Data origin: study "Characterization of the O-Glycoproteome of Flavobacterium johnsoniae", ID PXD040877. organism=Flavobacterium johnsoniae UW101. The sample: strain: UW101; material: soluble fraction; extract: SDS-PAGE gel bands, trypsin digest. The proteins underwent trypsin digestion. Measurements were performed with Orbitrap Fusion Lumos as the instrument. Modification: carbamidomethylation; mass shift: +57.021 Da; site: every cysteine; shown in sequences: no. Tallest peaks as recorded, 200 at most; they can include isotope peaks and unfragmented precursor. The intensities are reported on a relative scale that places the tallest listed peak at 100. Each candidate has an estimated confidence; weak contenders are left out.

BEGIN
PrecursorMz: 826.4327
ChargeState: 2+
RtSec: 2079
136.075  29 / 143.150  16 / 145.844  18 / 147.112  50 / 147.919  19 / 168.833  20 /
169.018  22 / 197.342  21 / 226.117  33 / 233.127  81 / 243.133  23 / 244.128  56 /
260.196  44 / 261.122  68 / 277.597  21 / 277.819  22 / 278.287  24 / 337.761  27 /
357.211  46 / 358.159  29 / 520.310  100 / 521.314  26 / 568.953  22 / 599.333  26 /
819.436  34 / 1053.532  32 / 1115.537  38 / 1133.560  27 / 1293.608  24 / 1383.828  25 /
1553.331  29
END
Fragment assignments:
136.075,imm Y
147.112,y1+
226.117,b2-H2O+
233.127,int(PY-CO)
243.133,int(LE)
244.128,b2+
260.196,y2+
261.122,int(PY)
357.211,b3+
358.159,int(DLE)
520.310,y4+
521.314,y4+ isotope
599.333,b5+
819.436,y7+
1053.532,y9+
1115.537,b10-NH3+
Proposed sequence: KDLELSFANNPYLK
Estimated confidence: very high
Mods: none
Chemical formula: C76H118N18O23
Calculated monoisotopic mass: 1650.8617 Da
Matched intensity: 68%
Protein match: DUF1697 domain-containing protein (Fjoh_2933, A5FFR8)
Species: Flavobacterium johnsoniae
Precursor neutral mass: 1650.851 Da